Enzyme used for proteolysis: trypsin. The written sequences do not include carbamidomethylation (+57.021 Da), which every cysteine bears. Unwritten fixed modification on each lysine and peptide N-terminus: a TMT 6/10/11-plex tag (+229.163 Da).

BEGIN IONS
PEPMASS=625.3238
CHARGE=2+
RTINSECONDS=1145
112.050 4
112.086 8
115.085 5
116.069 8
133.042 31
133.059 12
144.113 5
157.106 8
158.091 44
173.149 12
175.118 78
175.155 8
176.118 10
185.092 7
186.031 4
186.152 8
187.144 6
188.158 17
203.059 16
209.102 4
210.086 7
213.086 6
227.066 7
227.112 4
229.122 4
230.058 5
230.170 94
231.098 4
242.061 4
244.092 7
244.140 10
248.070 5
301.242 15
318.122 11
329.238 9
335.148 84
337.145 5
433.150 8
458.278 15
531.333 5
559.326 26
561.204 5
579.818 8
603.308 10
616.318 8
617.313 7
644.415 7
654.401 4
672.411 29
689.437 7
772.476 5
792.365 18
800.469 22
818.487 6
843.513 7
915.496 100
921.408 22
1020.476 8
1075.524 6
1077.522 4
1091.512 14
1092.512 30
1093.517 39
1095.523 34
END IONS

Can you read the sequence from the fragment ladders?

The uncharged mass of the precursor at m/z 625.3238 (2+) is 1248.633 Da.

y series read C-terminus first; origin at water plus a proton (19.018):
y1 175.118: +156.100 = R
y2 335.148: +160.030 = C(+57.02)
y ion 792.365: +457.217 = a gap of unknown composition
y ion 921.408: +129.043 = E
Beyond the last y ion, up to the whole peptide (MH+): 328.23 = V with the terminal +229.16

The b ions, taken from the N-terminus, build up from a proton (1.007):
b1 329.238: +328.231 = V with the terminal +229.16
b2 458.278: +129.040 = E
b3 559.326: +101.048 = T
b4 672.411: +113.085 = L/I
b5 800.469: +128.058 = Q
b6 915.496: +115.027 = D
b7 1075.524: +160.028 = C(+57.02)
Between the last b ion and the whole peptide (MH+ - H2O): 156.11 = R

The spectrum matches VETLQDCR, whose calculated mass is 1248.634 Da. The masses do not tell L from I, so that choice is not read from the ladders.

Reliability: very high, 99%
Assignments:
* 175.118 = y(1)
* 335.148 = y(2)
* 792.365 = y(6)
* 921.408 = y(7)
* 329.238 = b(1)
* 458.278 = b(2)
* 559.326 = b(3)
* 672.411 = b(4)
* 800.469 = b(5)
* 915.496 = b(6)
* 1075.524 = b(7)
* 157.106 = y(1)-H2O
* 158.091 = y(1)-NH3
* 318.122 = y(2)-NH3
* 433.150 = y(3)-NH3
* 561.204 = y(4)-NH3
* 654.401 = b(4)-H2O
* 301.242 = a(1)
* 531.333 = a(3)
* 644.415 = a(4)
* 772.476 = a(5)
* 616.318 = precursor-H2O(2+)
* 213.086 = internal ET-H2O
* 231.098 = internal ET
* 244.092 = internal QD
* 112.086 = R-NH3 immonium
* 133.042 = C(cam) immonium
* 230.170 = cleaved tag